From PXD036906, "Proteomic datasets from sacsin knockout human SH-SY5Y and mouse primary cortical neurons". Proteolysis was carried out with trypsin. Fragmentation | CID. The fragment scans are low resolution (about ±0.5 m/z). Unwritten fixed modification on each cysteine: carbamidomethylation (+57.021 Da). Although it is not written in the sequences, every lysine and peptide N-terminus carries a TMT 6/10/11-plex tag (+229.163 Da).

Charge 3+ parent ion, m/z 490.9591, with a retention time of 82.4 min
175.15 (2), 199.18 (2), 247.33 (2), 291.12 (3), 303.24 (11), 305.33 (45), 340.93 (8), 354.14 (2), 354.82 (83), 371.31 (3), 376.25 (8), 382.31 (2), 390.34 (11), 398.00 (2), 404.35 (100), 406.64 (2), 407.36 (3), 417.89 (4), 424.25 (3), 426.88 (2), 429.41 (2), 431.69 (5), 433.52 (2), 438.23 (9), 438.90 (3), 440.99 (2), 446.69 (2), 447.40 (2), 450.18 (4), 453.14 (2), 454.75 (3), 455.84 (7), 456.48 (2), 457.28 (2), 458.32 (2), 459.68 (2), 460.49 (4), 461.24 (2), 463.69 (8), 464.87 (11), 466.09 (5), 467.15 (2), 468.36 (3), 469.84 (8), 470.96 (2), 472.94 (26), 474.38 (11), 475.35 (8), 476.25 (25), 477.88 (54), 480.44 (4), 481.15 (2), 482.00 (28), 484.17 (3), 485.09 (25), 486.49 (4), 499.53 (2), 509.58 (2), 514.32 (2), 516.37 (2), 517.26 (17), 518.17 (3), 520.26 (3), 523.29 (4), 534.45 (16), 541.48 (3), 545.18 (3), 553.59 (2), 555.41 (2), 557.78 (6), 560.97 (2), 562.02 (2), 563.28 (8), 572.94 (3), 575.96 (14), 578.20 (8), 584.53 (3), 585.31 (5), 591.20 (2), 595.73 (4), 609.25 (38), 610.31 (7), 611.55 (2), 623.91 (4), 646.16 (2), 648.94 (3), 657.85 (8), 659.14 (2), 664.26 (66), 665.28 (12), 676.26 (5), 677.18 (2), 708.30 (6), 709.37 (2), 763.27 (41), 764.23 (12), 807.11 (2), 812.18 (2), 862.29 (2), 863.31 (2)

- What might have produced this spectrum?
  LEHVVFLTGAR (prob. 99%)

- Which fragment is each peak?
  - 303.24: y3
- 305.33: b3 2+
- 354.82: b4 2+
- 404.35: b5 2+ or y4
- 477.88: b6 2+
- 485.09: p-H2O 3+
- 517.26: y5
- 518.17: y5 isotope
- 534.45: b7 2+
- 575.96: b8-H2O 2+
- 609.25: b3
- 610.31: b3 isotope
- 664.26: y6
- 665.28: y6 isotope
- 708.30: b4
- 709.37: b4 isotope
- 763.27: y7
- 764.23: y7 isotope

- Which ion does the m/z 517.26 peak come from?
  Identity of m/z 517.26: y5 - the last 5 residues (LTGAR), charge 1+.

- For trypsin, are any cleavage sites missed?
  None were missed.

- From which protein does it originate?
  Chondroitin sulfate synthase 2 (Chpf, Q6IQX7), residues 145 to 155.